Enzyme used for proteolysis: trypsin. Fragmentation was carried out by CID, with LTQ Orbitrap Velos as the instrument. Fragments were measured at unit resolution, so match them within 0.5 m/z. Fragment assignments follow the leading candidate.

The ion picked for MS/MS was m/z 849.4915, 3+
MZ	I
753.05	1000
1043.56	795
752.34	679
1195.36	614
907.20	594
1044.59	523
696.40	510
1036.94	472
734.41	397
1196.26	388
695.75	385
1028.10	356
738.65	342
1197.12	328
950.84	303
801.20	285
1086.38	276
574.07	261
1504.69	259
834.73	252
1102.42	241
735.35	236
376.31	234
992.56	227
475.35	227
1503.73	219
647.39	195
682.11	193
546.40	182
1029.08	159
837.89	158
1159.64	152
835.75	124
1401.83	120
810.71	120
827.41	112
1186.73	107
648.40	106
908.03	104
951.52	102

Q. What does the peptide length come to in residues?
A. The peptide has 19 residues.

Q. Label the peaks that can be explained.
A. [(376.31, "y1 +K(+229.16)"), (475.35, "y2 +V"), (546.40, "y3 +A"), (647.39, "y4 +T"), (734.41, "y5 +S"), (1043.56, "y8 +PVL"), (1102.42, "y18²⁺"), (574.07, "b8²⁺"), (695.75, "b10²⁺ +PF"), (1503.73, "b11 +I"), (752.34, "b11²⁺"), (801.20, "b12²⁺ +P"), (907.20, "b14²⁺ +VL"), (950.84, "b15²⁺ +S"), (1036.94, "b17²⁺ +TA"), (1086.38, "b18²⁺ +V"), (834.73, "y13-H2O²⁺"), (648.40, "y4 isotope"), (735.35, "y5 isotope"), (1044.59, "y8 isotope")]

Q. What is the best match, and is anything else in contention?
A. (+229.16)-NFGAQNREPFIPVLSTAVK(+229.16) (99%)